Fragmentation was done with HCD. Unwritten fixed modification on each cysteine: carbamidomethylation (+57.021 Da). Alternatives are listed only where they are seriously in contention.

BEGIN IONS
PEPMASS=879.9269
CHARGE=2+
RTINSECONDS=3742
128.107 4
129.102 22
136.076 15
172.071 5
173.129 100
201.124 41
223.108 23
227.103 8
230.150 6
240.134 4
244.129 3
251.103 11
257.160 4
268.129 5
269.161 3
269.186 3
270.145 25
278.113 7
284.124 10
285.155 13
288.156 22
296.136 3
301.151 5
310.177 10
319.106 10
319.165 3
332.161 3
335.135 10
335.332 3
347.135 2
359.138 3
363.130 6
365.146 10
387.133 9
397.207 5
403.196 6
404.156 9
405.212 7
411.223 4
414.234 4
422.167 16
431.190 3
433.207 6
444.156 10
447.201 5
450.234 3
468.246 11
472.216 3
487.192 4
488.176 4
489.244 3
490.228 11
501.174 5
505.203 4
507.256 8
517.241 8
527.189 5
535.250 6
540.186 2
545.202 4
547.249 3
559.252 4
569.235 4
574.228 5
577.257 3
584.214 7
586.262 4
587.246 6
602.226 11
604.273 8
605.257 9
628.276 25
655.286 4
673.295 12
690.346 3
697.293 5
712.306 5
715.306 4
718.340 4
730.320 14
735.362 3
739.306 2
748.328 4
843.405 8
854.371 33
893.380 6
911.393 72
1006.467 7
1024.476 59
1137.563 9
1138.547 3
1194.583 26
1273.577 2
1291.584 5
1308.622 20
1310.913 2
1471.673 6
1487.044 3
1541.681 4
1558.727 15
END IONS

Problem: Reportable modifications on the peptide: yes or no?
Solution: No, none to report.

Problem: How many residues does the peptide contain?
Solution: 16 residues.

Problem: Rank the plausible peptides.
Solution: TVSYNGILGPECGTKY
Conf.: almost certain
Close rivals: -

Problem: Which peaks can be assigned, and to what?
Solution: 136.076 is immonium Y | 172.071 is internal-NG | 173.129 is a2 | 201.124 is b2 | 223.108 is internal-SY-CO | 227.103 is internal-PE | 230.150 is internal-TK | 251.103 is internal-SY | 270.145 is b3-H2O | 278.113 is internal-YN | 284.124 is internal-GPE | 285.155 is internal-NGI | 288.156 is b3 | 310.177 is y2 | 319.106 is internal-CGT | 335.135 is internal-YNG | 347.135 is internal-SYN-H2O | 365.146 is internal-SYN | 387.133 is internal-PEC | 397.207 is internal-LGPE | 411.223 is y3 | 422.167 is internal-SYNG | 433.207 is b4-H2O | 444.156 is internal-GPEC | 447.201 is internal-CGTK | 450.234 is y4-H2O | 468.246 is y4 | 545.202 is internal-PECGT | 547.249 is b5-H2O | 604.273 is b6-H2O | 605.257 is b6-NH3 | 628.276 is y5 | 673.295 is internal-PECGTK | 718.340 is b7-NH3 | 735.362 is b7 | 739.306 is y6-H2O | 854.371 is y7 | 893.380 is y8-H2O | 911.393 is y8 | 1006.467 is y9-H2O | 1024.476 is y9 | 1137.563 is y10 | 1194.583 is y11 | 1273.577 is b12-H2O | 1308.622 is y12 | 1541.681 is y14-NH3 | 1558.727 is y14

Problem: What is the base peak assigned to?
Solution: What appears at m/z 173.129 is a2, namely the first 2 residues (TV), charge 1+, minus CO.

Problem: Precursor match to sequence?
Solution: Against the calculated m/z of 879.9220, the error is +5.6 ppm.

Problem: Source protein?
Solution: Protein-glutamine gamma-glutamyltransferase 2 (TGM2, P21980), residues 513 to 528.